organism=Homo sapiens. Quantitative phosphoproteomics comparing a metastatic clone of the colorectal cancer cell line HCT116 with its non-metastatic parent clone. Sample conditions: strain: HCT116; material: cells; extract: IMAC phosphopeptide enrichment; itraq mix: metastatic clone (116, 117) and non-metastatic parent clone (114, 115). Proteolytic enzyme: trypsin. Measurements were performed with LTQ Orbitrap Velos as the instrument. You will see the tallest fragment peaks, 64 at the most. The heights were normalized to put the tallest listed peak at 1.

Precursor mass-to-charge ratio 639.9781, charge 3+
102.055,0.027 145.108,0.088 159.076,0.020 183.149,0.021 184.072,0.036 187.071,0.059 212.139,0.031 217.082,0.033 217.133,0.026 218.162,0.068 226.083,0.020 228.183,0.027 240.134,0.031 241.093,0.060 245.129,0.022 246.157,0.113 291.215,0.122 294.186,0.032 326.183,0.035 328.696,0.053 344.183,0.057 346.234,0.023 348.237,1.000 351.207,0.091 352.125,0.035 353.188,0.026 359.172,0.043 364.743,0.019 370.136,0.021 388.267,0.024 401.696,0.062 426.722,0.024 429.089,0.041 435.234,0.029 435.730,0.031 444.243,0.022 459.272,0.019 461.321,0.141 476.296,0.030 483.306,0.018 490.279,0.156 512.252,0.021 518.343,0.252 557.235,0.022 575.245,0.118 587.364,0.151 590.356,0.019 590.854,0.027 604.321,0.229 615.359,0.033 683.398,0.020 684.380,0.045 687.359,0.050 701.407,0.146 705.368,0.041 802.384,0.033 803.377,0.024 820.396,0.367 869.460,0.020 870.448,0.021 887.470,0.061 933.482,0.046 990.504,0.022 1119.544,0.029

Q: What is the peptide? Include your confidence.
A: (itraq4)-TPFNTDLGENS(ph)GIGK(itraq4)
Confidence: 99%

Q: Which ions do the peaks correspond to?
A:
Imm-E	102.055
intact tag	145.108
internal GE-CO	159.076
internal GE	187.071
internal TD	217.082
internal PF-CO	217.133
a1	218.162
internal PF	245.129
b1	246.157
y1	291.215
y5-H3PO4²⁺	294.186
y2	348.237
y6-H3PO4²⁺	351.207
internal PFN	359.172
y8-H3PO4²⁺	444.243
y3	461.321
b3	490.279
y4	518.343
internal PFNTD	575.245
y5-H3PO4	587.364
b4	604.321
b5-H2O	687.359
y6-H3PO4	701.407
b5	705.368
b6-H2O	802.384
b6-NH3	803.377
b6	820.396
y8-H3PO4	887.470
b7	933.482
b8	990.504
b9	1119.544